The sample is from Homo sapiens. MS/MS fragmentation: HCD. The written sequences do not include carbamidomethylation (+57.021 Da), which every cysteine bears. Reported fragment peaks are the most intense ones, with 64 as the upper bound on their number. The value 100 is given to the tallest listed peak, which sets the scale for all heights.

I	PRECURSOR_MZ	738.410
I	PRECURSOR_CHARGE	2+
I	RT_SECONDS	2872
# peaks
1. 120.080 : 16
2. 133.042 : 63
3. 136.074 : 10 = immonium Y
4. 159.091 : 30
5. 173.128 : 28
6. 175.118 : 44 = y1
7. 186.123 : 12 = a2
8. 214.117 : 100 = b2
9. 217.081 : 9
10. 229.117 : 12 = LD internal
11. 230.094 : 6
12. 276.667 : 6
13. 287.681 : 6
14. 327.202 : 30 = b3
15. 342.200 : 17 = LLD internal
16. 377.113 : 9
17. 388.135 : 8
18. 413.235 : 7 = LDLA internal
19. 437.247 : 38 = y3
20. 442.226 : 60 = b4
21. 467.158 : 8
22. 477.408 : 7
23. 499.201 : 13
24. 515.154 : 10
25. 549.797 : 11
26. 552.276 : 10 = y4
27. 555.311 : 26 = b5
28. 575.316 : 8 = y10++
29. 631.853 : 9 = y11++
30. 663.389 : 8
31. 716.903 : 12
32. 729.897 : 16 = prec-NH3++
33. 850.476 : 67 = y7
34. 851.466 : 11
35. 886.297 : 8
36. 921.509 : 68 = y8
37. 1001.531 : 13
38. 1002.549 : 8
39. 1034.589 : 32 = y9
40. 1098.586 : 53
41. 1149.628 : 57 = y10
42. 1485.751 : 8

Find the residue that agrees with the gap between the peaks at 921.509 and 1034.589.
With a residue mass of 113.084, leucine or isoleucine (L/I) matches the gap of 113.080.

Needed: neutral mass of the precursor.
M = (m/z − 1.00728) × 2 = 1474.805 Da.

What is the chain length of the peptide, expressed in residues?
The peptide has 13 residues.

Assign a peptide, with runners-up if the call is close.
[Carbamyl]-GLLDLALGKDYVR (90%)

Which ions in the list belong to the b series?
b2, b3, b4 and b5.

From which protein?
Alpha-amylase 1A (AMY1A, P0DUB6), residues 179 to 191; the same sequence is also encoded elsewhere (other genes: 2).

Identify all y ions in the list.
y1, y3, y4, y7, y8, y9, y10 and y11.